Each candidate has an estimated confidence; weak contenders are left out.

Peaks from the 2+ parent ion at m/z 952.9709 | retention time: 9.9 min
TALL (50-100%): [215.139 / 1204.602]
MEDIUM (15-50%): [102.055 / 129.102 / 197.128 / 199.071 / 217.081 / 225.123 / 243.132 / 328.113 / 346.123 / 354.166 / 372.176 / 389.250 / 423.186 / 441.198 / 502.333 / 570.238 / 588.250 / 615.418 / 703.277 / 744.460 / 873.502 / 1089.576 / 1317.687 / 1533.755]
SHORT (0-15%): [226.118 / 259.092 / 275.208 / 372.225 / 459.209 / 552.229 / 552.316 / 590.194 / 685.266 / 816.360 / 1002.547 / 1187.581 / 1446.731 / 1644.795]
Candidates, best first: {"EIESEIDSEEELINKK": "99%"}
Mods: none
Elemental formula: C80H133N19O34
Precursor mass error: +0.5 ppm
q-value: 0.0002
Observed mass: 1903.927 Da
Stretches of unproven order: E1-I2
Interpreted peaks:
a1: 102.055
y1-H2O: 129.102
internal ES-H2O: 199.071
a2: 215.139
internal ES: 217.081
b2-H2O: 225.123
b2: 243.132
internal EE: 259.092
y2: 275.208
internal ESE-H2O: 328.113
internal ESE: 346.123
b3-H2O: 354.166
b3: 372.176
y3-NH3: 372.225
y3: 389.250
b4-H2O: 441.198
b4: 459.209
y4: 502.333
b5-H2O: 570.238
b5: 588.250
y5: 615.418
y6: 744.460
b7: 816.360
y7: 873.502
y8: 1002.547
y9: 1089.576
y10-NH3: 1187.581
y10: 1204.602
y11: 1317.687
y12: 1446.731
y13: 1533.755
y14-H2O: 1644.795

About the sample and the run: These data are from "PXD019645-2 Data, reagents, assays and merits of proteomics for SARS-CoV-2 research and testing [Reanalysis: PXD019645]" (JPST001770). Digested with trypsin. MS instrument: Orbitrap Fusion Lumos.